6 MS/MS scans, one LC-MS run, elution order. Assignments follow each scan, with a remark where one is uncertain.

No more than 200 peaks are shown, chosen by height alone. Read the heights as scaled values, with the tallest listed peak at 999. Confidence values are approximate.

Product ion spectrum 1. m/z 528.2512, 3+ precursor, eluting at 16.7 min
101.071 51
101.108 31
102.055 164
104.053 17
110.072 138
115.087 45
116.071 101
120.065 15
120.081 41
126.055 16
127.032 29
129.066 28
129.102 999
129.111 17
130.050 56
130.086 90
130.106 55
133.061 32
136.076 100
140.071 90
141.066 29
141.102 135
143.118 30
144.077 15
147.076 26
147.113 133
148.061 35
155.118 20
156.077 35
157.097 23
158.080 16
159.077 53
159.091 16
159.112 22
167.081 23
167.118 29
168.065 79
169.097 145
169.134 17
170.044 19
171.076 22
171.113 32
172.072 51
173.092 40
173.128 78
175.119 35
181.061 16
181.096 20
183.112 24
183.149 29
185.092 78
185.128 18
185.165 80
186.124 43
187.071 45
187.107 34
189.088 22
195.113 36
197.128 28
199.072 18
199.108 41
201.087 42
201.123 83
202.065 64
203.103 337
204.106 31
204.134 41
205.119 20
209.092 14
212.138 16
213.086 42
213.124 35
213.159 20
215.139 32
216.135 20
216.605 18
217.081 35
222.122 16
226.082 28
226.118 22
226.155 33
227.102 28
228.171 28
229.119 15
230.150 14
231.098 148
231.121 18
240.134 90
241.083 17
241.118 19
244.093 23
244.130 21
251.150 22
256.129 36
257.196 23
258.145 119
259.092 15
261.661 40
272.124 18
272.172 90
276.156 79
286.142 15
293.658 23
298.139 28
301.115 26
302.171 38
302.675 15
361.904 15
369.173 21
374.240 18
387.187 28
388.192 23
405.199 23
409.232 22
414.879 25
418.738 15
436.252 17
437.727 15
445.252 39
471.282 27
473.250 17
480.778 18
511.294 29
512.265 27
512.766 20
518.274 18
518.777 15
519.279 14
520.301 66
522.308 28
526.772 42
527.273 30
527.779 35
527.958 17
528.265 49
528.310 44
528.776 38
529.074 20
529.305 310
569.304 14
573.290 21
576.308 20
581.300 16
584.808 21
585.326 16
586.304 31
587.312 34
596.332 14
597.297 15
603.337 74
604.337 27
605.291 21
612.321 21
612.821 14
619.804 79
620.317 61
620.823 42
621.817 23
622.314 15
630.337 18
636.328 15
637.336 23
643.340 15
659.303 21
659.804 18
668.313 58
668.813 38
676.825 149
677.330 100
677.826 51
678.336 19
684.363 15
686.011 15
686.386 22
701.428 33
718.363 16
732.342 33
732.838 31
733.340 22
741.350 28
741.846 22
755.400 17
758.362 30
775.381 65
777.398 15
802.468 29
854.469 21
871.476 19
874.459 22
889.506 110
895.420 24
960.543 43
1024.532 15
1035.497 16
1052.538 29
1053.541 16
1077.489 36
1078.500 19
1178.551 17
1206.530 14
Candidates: {"TENGEYSRQLEEK": "confident, 99%"}
Modified residues: none
Theoretical neutral mass: 1581.7271 Da
Bond coverage: 7 of 12
Peak assignments:
immonium Q	101.071
immonium K	101.108
immonium E	102.055
y1-H2O	129.102
y1-NH3	130.086
immonium Y	136.076
y1	147.113
y3++	203.103
b2-H2O	213.086
b2	231.098
y2-H2O	258.145
y2	276.156
internal-ENG	301.115
y3-H2O	387.187
y3	405.199
y10++	619.804
y11-NH3++	668.313
y11-NH3++ isotope	668.813
y11++	676.825
y11++ isotope	677.330
y11++ 2nd isotope	677.826
y12-H2O++	732.342
y12-H2O++ isotope	732.838
y12-H2O++ 2nd isotope	733.340
y12++	741.350
y12++ isotope	741.846
y8	1052.538
y8 isotope	1053.541
b10	1178.551
Likely co-fragmented peptide: KKEVKEEPAEAVGDWRKN/4 at m/z 529.03, with y1 133.061, b2 257.196, y4 603.337, y5 718.363, y6 775.381, y7 874.459

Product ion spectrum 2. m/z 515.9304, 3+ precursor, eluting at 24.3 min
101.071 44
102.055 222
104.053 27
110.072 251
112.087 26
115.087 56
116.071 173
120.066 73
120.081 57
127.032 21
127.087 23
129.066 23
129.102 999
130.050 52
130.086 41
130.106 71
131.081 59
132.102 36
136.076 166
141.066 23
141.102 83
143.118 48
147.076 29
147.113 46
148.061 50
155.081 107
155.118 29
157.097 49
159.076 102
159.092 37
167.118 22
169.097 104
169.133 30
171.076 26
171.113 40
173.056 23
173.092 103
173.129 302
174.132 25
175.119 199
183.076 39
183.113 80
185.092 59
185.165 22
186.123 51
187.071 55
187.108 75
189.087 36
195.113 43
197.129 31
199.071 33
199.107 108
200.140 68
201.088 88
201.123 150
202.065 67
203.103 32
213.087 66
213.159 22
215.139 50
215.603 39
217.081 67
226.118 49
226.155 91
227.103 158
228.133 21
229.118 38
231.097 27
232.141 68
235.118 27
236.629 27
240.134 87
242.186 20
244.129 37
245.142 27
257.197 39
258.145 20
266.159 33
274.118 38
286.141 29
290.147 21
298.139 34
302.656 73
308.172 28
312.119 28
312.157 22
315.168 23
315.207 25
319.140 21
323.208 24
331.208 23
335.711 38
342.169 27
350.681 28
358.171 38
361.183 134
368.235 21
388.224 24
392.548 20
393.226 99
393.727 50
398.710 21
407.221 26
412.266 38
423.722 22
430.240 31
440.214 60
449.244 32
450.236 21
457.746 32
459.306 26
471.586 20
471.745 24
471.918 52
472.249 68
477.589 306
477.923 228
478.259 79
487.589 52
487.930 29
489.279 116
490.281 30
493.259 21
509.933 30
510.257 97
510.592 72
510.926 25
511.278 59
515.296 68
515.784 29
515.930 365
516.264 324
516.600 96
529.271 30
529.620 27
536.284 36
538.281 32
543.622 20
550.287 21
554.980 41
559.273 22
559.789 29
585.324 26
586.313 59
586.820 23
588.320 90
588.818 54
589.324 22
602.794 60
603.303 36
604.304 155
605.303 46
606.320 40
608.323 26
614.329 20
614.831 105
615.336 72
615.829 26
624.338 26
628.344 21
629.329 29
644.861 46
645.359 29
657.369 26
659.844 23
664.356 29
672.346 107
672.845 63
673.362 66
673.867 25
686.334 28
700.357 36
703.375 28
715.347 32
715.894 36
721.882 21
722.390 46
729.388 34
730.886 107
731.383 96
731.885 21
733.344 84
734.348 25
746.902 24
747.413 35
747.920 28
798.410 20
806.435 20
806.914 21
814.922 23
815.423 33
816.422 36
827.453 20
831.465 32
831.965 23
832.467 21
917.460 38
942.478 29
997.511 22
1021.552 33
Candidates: {"DWRKNIEDKADR": "fairly confident, 90%"}
Modified residues: none
Theoretical neutral mass: 1544.7696 Da
Bond coverage: 9 of 11
From protein: Troponin I (B9VJM2)
Location: 153-164
Peak assignments:
immonium E	102.055
immonium R-NH3	112.087
immonium W	159.092
y1	175.119
y4-NH3++	236.629
y4++	245.142
a2	274.118
y2	290.147
y5++	302.656
b5-NH3++	342.169
b5++	350.681
y6-H2O++	358.171
y3	361.183
b6-NH3++	398.710
b6++	407.221
y7++	423.722
b7++	471.745
y4-NH3	472.249
y11+++	477.589
y11+++ isotope	477.923
y11+++ 2nd isotope	478.259
y4	489.279
y4 isotope	490.281
prec-H2O+++	509.933
prec-NH3+++	510.257
prec-NH3+++ isotope	510.592
prec-NH3+++ 2nd isotope	510.926
prec+++	515.930
prec+++ isotope	516.264
prec+++ 2nd isotope	516.600
b4	586.313
y5	604.304
y5 isotope	605.303
y10-NH3++	614.329
b11++	686.334
b5	700.357
y6-H2O	715.347
y6	733.344
y6 isotope	734.348
b7	942.478

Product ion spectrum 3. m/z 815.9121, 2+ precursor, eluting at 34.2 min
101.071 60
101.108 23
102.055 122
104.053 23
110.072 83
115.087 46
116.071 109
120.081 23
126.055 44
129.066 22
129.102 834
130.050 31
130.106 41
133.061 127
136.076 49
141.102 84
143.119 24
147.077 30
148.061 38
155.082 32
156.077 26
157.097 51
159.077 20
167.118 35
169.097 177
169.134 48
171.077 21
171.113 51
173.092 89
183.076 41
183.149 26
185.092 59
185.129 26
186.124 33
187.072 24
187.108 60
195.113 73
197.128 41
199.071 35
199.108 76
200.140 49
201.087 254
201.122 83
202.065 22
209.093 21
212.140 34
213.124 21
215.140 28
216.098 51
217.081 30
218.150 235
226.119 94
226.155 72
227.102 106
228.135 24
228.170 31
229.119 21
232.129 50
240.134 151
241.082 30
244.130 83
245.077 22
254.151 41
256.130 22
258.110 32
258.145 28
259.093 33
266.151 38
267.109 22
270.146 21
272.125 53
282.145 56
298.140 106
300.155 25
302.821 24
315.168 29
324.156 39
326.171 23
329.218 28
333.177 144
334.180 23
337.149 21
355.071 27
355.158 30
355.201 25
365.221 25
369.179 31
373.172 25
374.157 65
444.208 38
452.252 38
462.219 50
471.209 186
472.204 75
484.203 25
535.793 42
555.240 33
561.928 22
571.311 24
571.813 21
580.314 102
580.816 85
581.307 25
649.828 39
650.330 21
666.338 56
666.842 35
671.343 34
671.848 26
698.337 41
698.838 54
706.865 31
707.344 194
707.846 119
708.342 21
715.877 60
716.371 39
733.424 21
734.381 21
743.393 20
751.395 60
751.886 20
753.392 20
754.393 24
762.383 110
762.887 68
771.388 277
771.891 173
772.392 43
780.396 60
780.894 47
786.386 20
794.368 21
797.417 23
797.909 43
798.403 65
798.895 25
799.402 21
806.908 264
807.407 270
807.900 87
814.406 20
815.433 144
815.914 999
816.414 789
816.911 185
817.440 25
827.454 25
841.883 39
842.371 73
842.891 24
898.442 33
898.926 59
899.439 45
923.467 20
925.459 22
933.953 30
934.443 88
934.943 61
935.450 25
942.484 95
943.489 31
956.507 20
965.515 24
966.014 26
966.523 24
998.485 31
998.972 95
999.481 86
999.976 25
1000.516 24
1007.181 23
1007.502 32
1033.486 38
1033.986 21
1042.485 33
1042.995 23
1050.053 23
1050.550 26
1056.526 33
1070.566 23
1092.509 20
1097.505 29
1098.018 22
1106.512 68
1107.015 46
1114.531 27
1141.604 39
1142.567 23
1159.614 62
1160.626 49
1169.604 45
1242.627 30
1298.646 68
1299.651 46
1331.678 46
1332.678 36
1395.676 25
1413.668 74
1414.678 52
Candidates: {"EAVGDWRKNIEDKA": "confident, 99%"}
Modified residues: none
Theoretical neutral mass: 1629.8111 Da
Bond coverage: 10 of 13
From protein: Troponin I (B9VJM2)
Location: 149-162
Peak assignments:
immonium K	101.108
a1	102.055
a2	173.092
b2-H2O	183.076
y2-H2O	200.140
b2	201.087
y2-NH3	201.122
y2	218.150
internal-AVG	228.135
internal-VGD	272.125
b3-H2O	282.145
b3	300.155
y3-H2O	315.168
y3	333.177
y3 isotope	334.180
internal-EDK-H2O	355.158
internal-EDK	373.172
y4-H2O	444.208
y4	462.219
b5	472.204
y9-H2O++	571.311
y9-H2O++ isotope	571.813
y9++	580.314
y9++ isotope	580.816
b11++	649.828
b11++ isotope	650.330
y11++	666.338
y11++ isotope	666.842
y6-H2O	671.343
b12-H2O++	698.337
b12-NH3++	698.838
y12-H2O++	706.865
b12++	707.344
b12++ isotope	707.846
b12++ 2nd isotope	708.342
y12++	715.877
y13++	751.395
b13-H2O++	762.383
b13-H2O++ isotope	762.887
b13++	771.388
b13++ isotope	771.891
b13++ 2nd isotope	772.392
prec-H2O++	806.908
prec-H2O++ isotope	807.407
prec++	815.914
prec++ isotope	816.414
prec++ 2nd isotope	816.911
b8-NH3	925.459
b8	942.484
b8 isotope	943.489
y8-NH3	956.507
b9	1056.526
y9-H2O	1141.604
y9	1159.614
y9 isotope	1160.626
b10	1169.604
b11	1298.646
b11 isotope	1299.651
y11	1331.678
y11 isotope	1332.678
b12-H2O	1395.676
b12	1413.668
b12 isotope	1414.678

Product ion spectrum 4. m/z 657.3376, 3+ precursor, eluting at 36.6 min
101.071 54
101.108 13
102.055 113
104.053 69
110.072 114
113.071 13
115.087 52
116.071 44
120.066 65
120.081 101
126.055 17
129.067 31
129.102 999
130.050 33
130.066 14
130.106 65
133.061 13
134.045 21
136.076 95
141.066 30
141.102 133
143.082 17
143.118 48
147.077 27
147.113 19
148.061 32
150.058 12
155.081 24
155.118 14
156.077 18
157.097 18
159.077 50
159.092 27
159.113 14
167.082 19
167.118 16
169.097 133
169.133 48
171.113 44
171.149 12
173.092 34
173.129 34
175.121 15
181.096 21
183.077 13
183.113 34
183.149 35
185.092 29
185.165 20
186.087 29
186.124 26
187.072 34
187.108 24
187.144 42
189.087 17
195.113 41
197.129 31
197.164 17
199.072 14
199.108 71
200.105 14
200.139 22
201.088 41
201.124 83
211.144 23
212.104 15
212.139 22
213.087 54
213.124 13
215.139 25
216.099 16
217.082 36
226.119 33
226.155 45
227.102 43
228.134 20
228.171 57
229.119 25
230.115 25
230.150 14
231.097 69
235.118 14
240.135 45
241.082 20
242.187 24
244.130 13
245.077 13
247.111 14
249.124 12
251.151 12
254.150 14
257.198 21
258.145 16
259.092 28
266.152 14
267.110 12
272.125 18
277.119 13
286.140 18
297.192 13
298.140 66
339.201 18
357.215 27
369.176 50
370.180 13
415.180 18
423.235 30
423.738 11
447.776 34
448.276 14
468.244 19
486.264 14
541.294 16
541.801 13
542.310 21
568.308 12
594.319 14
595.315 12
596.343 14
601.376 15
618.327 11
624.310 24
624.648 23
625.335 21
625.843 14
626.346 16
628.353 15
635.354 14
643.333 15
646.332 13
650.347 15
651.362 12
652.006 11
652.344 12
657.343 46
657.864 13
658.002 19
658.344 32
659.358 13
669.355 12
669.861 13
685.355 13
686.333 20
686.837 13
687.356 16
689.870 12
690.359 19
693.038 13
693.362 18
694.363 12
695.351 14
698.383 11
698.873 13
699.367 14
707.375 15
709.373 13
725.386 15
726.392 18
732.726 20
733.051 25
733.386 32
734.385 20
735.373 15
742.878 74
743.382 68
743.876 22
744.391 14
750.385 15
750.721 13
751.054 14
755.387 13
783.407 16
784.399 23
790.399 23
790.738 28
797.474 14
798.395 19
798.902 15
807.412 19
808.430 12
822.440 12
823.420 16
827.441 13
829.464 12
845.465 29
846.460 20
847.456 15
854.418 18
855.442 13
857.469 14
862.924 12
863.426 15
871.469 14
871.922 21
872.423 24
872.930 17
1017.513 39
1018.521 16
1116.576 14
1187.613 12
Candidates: {"VKEEPAEAVGDWRKNIE": "fairly confident, 90%"}
Modified residues: none
Theoretical neutral mass: 1968.9905 Da
Bond coverage: 9 of 16
From protein: Troponin I (B9VJM2)
Location: 143-159
Peak assignments:
immonium K	101.108
immonium E	102.055
y1-H2O	130.050
y1	148.061
immonium W	159.092
b2-NH3	211.144
b2	228.171
b4-NH3++	235.118
b3-H2O	339.201
b3	357.215
y6++	423.235
y6++ isotope	423.738
b4-H2O	468.244
y10++	594.319
prec+++	657.343
y12-H2O++	685.355
y13++	742.878
y13++ isotope	743.382
y14-H2O++	798.395
y14-H2O++ isotope	798.902
y6	845.465
b8	854.418
b15++	855.442
y15-H2O++	862.924
y15-H2O++ isotope	863.426
y15++	871.922
y15++ isotope	872.423
y15++ 2nd isotope	872.930
y8	1017.513
y8 isotope	1018.521
y9	1116.576
y10	1187.613

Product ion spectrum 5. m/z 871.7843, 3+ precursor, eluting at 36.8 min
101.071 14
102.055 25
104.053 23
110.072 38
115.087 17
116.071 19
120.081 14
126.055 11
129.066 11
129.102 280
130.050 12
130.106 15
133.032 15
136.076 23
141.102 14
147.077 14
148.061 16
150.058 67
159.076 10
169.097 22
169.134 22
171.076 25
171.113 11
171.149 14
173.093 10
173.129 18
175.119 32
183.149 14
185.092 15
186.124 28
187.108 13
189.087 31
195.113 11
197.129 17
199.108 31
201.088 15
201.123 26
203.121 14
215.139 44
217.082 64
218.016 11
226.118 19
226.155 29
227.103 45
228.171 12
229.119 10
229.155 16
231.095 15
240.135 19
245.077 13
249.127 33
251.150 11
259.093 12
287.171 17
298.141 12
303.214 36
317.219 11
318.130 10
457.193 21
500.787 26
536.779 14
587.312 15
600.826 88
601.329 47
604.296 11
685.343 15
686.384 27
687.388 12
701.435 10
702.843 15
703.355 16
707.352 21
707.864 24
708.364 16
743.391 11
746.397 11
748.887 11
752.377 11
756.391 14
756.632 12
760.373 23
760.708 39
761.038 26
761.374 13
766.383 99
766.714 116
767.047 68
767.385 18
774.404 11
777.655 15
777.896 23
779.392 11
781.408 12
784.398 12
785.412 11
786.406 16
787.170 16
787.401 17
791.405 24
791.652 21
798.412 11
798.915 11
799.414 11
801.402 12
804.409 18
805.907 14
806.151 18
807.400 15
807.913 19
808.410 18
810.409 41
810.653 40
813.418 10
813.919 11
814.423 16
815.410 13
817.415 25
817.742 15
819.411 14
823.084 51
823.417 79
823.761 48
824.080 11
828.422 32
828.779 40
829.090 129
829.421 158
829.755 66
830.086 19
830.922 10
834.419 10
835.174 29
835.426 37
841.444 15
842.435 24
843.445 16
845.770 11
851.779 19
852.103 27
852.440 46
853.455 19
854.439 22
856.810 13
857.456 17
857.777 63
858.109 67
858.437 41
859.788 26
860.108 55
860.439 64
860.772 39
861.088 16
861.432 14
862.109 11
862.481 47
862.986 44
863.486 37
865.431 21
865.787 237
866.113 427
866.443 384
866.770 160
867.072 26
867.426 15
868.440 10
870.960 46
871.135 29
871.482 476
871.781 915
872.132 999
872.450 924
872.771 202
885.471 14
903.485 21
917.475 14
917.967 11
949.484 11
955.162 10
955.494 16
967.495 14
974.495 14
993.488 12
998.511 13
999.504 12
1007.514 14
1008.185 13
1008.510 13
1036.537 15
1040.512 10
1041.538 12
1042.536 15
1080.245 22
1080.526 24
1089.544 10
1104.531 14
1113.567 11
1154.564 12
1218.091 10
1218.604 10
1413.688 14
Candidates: {"ESRVRELEAEVDAEQRRGADAVK": "tentative, 60%", "something unlisted": "tentative, 40%"}
Peak assignments:
immonium Q	101.071
a1	102.055
y1-H2O	129.102
y1-H2O isotope	130.106
a2	189.087
b2	217.082
y2-H2O	228.171
y2-NH3	229.155
y3	317.219
y9++	500.787
y11++	600.826
y11++ isotope	601.329
b12++	707.352
b14++	807.400
y15++	807.913
y15++ isotope	808.410
b7-NH3	853.455
prec-H2O+++	865.787
prec-NH3+++	866.113
prec-NH3+++ isotope	866.443
prec-NH3+++ 2nd isotope	866.770
prec+++	871.781
b12	1413.688

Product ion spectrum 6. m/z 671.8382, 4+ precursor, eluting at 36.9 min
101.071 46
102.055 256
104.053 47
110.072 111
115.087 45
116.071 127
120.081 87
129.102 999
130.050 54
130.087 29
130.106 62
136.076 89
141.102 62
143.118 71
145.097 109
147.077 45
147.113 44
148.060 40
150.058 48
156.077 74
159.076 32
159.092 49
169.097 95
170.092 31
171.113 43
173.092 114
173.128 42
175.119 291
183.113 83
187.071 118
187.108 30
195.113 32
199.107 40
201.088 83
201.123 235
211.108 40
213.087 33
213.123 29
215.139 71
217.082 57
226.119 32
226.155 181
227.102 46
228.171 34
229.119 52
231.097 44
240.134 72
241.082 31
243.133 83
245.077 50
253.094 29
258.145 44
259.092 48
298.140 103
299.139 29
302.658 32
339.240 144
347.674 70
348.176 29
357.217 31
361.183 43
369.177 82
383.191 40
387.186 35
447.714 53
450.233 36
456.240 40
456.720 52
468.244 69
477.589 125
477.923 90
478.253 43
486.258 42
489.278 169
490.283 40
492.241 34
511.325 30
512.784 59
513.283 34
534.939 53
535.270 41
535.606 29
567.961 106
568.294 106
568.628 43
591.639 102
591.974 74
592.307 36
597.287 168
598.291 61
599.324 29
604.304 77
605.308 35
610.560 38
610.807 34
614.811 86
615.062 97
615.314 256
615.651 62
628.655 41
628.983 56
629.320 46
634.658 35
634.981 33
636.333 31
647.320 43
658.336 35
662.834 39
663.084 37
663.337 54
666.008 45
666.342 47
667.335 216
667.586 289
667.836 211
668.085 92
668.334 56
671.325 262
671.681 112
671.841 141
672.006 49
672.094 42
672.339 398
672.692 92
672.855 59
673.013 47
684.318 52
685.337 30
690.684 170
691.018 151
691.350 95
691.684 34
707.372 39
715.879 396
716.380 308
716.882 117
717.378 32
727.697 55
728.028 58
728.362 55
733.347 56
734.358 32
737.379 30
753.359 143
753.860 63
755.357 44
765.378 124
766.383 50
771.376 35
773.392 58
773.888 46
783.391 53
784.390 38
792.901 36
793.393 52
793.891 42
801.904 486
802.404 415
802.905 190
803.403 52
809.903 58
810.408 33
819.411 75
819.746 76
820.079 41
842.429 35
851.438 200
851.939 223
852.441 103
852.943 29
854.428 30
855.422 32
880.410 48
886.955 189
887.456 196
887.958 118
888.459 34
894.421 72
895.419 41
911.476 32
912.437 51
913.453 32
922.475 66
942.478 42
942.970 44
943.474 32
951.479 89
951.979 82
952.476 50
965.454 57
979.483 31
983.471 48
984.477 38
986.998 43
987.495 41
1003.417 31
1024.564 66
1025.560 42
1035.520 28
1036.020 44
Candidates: {"EVKEEPAEAVGDWRKNIEDKADR": "confident, 99%"}
Modified residues: none
Theoretical neutral mass: 2683.3202 Da
Bond coverage: 16 of 22
From protein: Troponin I (B9VJM2)
Location: 142-164
Peak assignments:
a1	102.055
internal-PA-CO	141.102
internal-AV-CO	143.118
internal-AD-CO	159.076
immonium W	159.092
internal-PA	169.097
internal-AV	171.113
internal-AE-CO	173.092
y1	175.119
internal-AD	187.071
internal-EP-CO	199.107
internal-AE	201.088
a2	201.123
b2-H2O	211.108
internal-IE-CO	215.139
internal-ED-CO	217.082
internal-EP	227.102
internal-VK	228.171
b2	229.119
internal-EE-CO	231.097
internal-KE-H2O	240.134
internal-EE-H2O	241.082
internal-IE	243.133
internal-ED	245.077
internal-KE	258.145
internal-EE	259.092
internal-EPA	298.140
y5++	302.658
b6-H2O++	347.674
b6-H2O++ isotope	348.176
b3	357.217
y3	361.183
internal-PAEA	369.177
b7-H2O++	383.191
internal-KEE	387.186
b8-H2O++	447.714
b8++	456.720
b4-H2O	468.244
y11+++	477.589
y11+++ isotope	477.923
y11+++ 2nd isotope	478.253
b4	486.258
y4	489.278
y4 isotope	490.283
b9++	492.241
y13+++	534.939
y13+++ isotope	535.270
y13+++ 2nd isotope	535.606
y14+++	567.961
y14+++ isotope	568.294
y14+++ 2nd isotope	568.628
y15+++	591.639
y15+++ isotope	591.974
y15+++ 2nd isotope	592.307
b5-H2O	597.287
b5-H2O isotope	598.291
y5	604.304
y5 isotope	605.308
y21++++	614.811
y21++++ isotope	615.062
y21++++ 2nd isotope	615.314
y16+++	634.658
y17+++	658.336
prec-H2O++++	667.335
prec-NH3++++	667.586
prec-NH3++++ isotope	667.836
prec-NH3++++ 2nd isotope	668.085
prec-NH3++++ 3rd isotope	668.334
prec++++	671.841
prec++++ isotope	672.094
y18+++	690.684
y18+++ isotope	691.018
y18+++ 2nd isotope	691.350
y18+++ 3rd isotope	691.684
y11-NH3++	707.372
y11++	715.879
y11++ isotope	716.380
y11++ 2nd isotope	716.882
y11++ 3rd isotope	717.378
y6	733.347
b7-H2O	765.378
b7-H2O isotope	766.383
y12++	773.392
y12++ isotope	773.888
b7	783.391
b7 isotope	784.390
y13-H2O++	792.901
y13-NH3++	793.393
y13-NH3++ isotope	793.891
y13++	801.904
y13++ isotope	802.404
y13++ 2nd isotope	802.905
y13++ 3rd isotope	803.403
y21+++	819.411
y21+++ isotope	819.746
y21+++ 2nd isotope	820.079
y14-H2O++	842.429
y14++	851.438
y14++ isotope	851.939
y14++ 2nd isotope	852.441
y14++ 3rd isotope	852.943
b15-NH3++	854.428
y15++	886.955
y15++ isotope	887.456
y15++ 2nd isotope	887.958
y15++ 3rd isotope	888.459
b8-H2O	894.421
b8-H2O isotope	895.419
b8	912.437
y16++	951.479
y16++ isotope	951.979
y16++ 2nd isotope	952.476
b9-H2O	965.454
b9	983.471
b9 isotope	984.477
y17++	986.998
y17++ isotope	987.495
y18++	1035.520
y18++ isotope	1036.020

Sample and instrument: Sample from Siniperca chuatsi. The peptides under study were measured in the absence of a protease digestion step. The measurements used Q Exactive HF as the mass spectrometer and HCD for fragmentation.